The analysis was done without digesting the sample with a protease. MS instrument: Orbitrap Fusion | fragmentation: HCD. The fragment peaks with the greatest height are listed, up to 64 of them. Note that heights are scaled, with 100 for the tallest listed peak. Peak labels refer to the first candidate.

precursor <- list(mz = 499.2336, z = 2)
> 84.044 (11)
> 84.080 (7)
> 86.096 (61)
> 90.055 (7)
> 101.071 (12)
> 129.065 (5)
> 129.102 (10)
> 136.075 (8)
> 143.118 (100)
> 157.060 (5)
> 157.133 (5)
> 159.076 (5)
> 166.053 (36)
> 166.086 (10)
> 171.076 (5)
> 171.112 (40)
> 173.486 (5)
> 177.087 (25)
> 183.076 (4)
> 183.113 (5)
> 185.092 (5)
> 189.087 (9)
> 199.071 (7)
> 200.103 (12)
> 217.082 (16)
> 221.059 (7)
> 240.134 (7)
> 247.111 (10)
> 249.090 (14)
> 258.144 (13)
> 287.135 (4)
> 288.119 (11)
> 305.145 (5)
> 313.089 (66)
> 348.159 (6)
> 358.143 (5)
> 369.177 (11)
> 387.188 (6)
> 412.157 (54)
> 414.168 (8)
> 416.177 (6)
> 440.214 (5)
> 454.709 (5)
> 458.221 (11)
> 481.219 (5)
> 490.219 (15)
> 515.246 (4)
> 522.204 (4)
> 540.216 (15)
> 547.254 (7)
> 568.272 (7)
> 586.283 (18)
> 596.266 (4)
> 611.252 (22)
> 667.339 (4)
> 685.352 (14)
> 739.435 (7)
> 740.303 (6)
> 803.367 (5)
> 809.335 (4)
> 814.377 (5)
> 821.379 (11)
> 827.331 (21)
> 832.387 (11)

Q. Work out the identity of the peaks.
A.
  143.118 a2
  86.096 Imm-L/I
  171.112 b2
  177.087 y2
  258.144 b3
  101.071 Imm-Q
  821.379 b9
  84.044 Imm-Q-17
  288.119 y3-17
  136.075 Imm-Y
  547.254 b6-18
  90.055 y1
  240.134 b3-18
  416.177 y5-17
  803.367 b9-18
  305.145 y3
  159.076 y2-18
  809.335 y9-18
  596.266 y6
  287.135 y3-18

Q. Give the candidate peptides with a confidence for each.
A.
#1 GLSGSYGAQSA 99%